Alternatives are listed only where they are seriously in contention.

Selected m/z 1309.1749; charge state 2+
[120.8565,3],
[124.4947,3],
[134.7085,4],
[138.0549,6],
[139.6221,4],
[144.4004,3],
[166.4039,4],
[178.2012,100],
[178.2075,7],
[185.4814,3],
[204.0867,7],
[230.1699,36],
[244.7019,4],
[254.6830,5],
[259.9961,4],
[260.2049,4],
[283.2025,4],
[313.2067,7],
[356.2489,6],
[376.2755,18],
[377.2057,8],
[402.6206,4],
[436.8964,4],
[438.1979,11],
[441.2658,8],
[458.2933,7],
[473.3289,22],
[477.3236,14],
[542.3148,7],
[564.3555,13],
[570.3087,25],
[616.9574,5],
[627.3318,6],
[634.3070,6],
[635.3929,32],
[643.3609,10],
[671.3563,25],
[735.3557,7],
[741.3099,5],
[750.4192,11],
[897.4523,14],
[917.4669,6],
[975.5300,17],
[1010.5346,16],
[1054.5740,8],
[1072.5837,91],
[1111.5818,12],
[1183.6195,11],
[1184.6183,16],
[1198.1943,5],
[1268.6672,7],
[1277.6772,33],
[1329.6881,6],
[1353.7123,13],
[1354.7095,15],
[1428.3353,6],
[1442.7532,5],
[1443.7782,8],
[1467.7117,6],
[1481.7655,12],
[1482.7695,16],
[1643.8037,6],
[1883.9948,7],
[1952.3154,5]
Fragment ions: y1 +K(+229.16) 376.2755, y2 +T 477.3236, y3 +S 564.3555, y4 +A 635.3929, y5 +D 750.4192, y7 +PQ 975.5300, y8 +P 1072.5837, y10 +EQ 1329.6881, b1 +(+229.16)-M(+15.99) 377.2057, b4 +AGE 634.3070, b5 +T 735.3557, y8-H2O 1054.5740, y9-NH3 1183.6195, b3-CH4SO 441.2658, b4-CH4SO 570.3087, b5-CH4SO 671.3563, b7-CH4SO 897.4523, b8-CH4SO 1010.5346, b9-CH4SO 1111.5818, b11-CH4SO 1353.7123, b12-CH4SO 1481.7655, int(PPQD) 438.1979, cleaved tag 230.1699, y9-NH3 13C 1184.6183, b11-CH4SO 13C 1354.7095, b12-CH4SO 13C 1482.7695
First choice: (+229.16)-M(+15.99)AGETPELTLEQPPQDASTK(+229.16)
How sure: near certain
Formula: C106[13C]8H187N25[15N]2O40S
Calculated monoisotopic mass: 2616.3358 Da
Intensity explained: 57%
Cleavages seen: 11 of 19
Measured neutral mass: 2616.335 Da
Stretches of unproven order: A2-E4, P6-L10, E11-Q12, P14-Q15

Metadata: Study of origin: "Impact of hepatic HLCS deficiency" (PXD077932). This sample is of Mus musculus origin. Sample details: run type: fraction series; material: liver; genotype: Hlcs floxed; time: 24 h fasted; tmt mix: eGFP-injected control and iCre-injected Hlcs liver knockout; fraction: 20. The digestion used trypsin. How were the spectra acquired? On Orbitrap Fusion Lumos, using HCD.